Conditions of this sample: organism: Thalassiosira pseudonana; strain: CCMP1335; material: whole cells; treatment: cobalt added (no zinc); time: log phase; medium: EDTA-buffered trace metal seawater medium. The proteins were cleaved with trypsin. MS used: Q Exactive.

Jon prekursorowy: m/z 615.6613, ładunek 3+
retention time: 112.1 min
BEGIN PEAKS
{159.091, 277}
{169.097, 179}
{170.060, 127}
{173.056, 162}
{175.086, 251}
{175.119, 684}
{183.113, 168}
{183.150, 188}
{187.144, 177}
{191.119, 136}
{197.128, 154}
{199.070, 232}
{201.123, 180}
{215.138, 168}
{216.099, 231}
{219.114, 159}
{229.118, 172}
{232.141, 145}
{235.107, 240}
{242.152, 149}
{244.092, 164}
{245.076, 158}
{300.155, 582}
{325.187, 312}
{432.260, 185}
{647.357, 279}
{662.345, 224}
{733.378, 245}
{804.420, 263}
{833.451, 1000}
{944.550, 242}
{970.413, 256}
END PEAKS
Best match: GAITIIGGGDSVAATELSGR
Confidence: 0.90
Not ruled out: none
Chemical formula: C77H133N23O29
Share of listed intensity explained: 27%
Bond coverage: 7 of 19
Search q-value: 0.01
Protein match: Phosphoglycerate kinase (THAPS_270304, B5YN92)
Observed mass: 1843.962 Da
Peak assignments:
y1	175.119
y2	232.141
b3	242.152
b4-H2O	325.187
y4	432.260
y6	662.345
y7	733.378
y8	804.420